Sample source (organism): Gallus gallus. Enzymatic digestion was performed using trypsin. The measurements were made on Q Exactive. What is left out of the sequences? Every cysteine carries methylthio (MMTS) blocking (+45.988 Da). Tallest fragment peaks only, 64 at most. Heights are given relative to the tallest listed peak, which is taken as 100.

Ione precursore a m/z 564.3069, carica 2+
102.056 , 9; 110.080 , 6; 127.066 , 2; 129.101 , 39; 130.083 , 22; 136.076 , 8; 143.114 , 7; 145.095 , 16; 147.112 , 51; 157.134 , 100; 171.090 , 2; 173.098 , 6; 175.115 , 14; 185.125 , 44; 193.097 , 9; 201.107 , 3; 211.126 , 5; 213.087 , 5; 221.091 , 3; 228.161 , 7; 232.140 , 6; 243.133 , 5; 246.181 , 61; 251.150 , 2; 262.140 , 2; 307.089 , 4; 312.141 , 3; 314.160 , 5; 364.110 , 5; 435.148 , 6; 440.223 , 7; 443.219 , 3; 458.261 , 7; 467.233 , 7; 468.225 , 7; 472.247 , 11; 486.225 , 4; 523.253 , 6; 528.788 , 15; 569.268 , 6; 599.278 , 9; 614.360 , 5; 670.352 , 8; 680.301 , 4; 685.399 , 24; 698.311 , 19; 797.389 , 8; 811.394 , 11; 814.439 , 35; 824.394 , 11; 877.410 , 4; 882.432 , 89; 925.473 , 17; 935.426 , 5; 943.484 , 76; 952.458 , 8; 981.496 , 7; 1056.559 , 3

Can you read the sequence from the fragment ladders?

Precursor (2+) at m/z 564.3069: neutral mass 1126.599 Da.

y ladder, read from the C-terminal end, beginning with water plus a proton (19.018):
y1 147.112: +128.094 = K
y2 246.181: +99.069 = V
y4 458.261: +212.080 = maybe D + P; order not shown
y5 614.360: +156.099 = R
y6 685.399: +71.039 = A
y7 814.439: +129.040 = E
y8 943.484: +129.045 = E
y9 1056.559: +113.075 = L/I
How far from the last y ion to MH+? 71.05 = A

b series, reading in from the N-terminus, initial value a proton (1.007):
b? 443.219: +442.212 = a gap (residues unknown)
b? 670.352: +227.133 = maybe A + R, or L/I + N, or Q + V; order not shown
b? 882.432: +212.080 = maybe D + P; order not shown
b? 981.496: +99.064 = V
Between the last b ion and the whole peptide (MH+ - H2O): 128.10 = K

What the steps support is ALEEAR<212.080>VK; they leave the rest open. Read L as L or I.

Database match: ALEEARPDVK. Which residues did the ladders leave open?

212.080 Da is PD, whose residues add up to 212.080.
Peptide mass: 1126.598 Da (calculated).

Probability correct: 0.99
Fragment assignments:
- E immonium, 102.056
- y1-H2O, 129.101
- y1, 147.112
- a2, 157.134
- int(PD), 213.087
- int(LE), 243.133
- y2, 246.181
- int(ARPD), 440.223
- b4, 443.219
- y4, 458.261
- y8++, 472.247
- y9++, 528.788
- y5, 614.360
- b6, 670.352
- y6, 685.399
- y7, 814.439
- b8, 882.432
- y8-H2O, 925.473
- y8, 943.484
- b9, 981.496
- y9, 1056.559